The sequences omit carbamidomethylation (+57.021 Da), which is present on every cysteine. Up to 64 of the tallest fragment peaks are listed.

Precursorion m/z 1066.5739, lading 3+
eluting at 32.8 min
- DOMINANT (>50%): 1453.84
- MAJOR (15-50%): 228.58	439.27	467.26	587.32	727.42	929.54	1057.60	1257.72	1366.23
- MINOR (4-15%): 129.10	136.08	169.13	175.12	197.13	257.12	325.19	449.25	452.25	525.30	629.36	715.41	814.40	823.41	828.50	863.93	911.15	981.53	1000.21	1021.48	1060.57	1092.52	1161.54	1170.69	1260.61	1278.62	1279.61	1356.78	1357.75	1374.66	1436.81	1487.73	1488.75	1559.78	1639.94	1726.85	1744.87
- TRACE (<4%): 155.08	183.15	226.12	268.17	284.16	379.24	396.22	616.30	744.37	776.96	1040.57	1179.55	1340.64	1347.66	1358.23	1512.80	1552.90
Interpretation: AGAGPLPSSESKYEIASVPVSLQTLKPVTDR
Probability: 0.99
Competing matches: -
Cleavages seen: 17 of 30
Protein match: WD repeat-containing protein WRAP73 (WRAP73, Q9P2S5)
Residues: 296-326
Measured neutral mass: 3196.700 Da
Stretches of unproven order: A1-A3, P5-L6, P7-E14, P27-D30
Fragment annotation: 136.08 imm(Y), 155.08 int. GP, 169.13 int. VP-CO, 175.12 y1+, 197.13 int. VP, 226.12 int. AGP, 257.12 b4+, 268.17 int. GPL, 284.16 int. SVP, 439.27 a6+, 449.25 b6-H2O+, 467.26 b6+, 525.30 int. PVSLQ, 587.32 y5+, 616.30 int. PSSESK, 629.36 y11++, 715.41 y6+, 727.42 y13++, 744.37 b15++, 776.96 y14++, 814.40 b17-H2O++, 823.41 b17++, 828.50 y7+, 863.93 b18-H2O++, 929.54 y8+, 1000.21 y28+++, 1040.57 y9-NH3+, 1057.60 y9+, 1060.57 precursor-H2O+++, 1170.69 y10+, 1257.72 y11+, 1356.78 y12+, 1366.23 y25++, 1374.66 b14+, 1436.81 y13-NH3+, 1453.84 y13+, 1552.90 y14+, 1639.94 y15+, 1726.85 b18-H2O+, 1744.87 b18+

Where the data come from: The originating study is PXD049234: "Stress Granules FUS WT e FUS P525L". The sample derives from Homo sapiens. Sample details: material: stress granule immunoprecipitate; genotype: FUS wild type; treatment: anti-GFP pull-down (GFP-G3BP1); stress: sodium arsenite 0.5 mM. Digested with trypsin. The instrument in this experiment was Orbitrap Exploris 480; ions were fragmented by HCD.